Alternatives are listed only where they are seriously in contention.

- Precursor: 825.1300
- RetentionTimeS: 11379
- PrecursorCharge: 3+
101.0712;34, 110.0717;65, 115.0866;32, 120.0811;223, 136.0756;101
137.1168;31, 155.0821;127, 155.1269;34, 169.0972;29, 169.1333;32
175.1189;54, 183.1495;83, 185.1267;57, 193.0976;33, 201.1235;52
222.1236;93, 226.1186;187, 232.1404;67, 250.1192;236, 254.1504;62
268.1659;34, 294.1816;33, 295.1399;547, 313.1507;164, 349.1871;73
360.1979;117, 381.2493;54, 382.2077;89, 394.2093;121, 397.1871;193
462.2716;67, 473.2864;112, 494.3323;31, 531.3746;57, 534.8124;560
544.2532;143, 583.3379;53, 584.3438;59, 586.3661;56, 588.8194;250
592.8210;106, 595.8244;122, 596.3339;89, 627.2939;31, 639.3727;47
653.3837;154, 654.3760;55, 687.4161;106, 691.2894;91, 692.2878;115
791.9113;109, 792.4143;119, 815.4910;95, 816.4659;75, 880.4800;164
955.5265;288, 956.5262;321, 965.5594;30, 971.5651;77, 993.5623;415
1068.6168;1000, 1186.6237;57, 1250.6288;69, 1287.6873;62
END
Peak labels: 175.1189: y1 +R | 232.1404: y2 +G | 360.1979: y4 +GA | 473.2864: y5 +L | 586.3661: y6 +L | 687.4161: y7 +T | 971.5651: y10 +GVQ | 1068.6168: y11 +P | 534.8124: y11++ | 584.3438: y12++ +V | 268.1659: b3 +LGP | 381.2493: b4 +L | 494.3323: b5 +L | 880.4800: b8 +EQE | 993.5623: b9 +I | 1287.6873: b12-H2O | 254.1504: VPG internal | 295.1399: PQS-H2O internal | 313.1507: PQS internal | 382.2077: PGVQ internal | 101.0712: imm(Q)
Ranked matches:
1. LGPLLEQEIPQSVPGVQTLLGAGR as its M+1 isotope	leaning, 65%
2. LGPLLEQEIPQ[Deamidated]SVPGVQTLLGAGR	doubtful, 25%
Protein match: PH-interacting protein (PHIP, Q8WWQ0)
Residues: 82-105
Measured neutral mass: 2472.368 Da (M+1 peak)

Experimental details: Sample organism: Homo sapiens. Sample details: material: formalin-fixed paraffin-embedded tumor tissue; clinical group: diffuse large B-cell lymphoma; mixed: patient tumor and super-SILAC cell line standard; extract: tryptic peptides, strong anion exchange fractionation. Protease for the digest: trypsin. Fragmentation by HCD.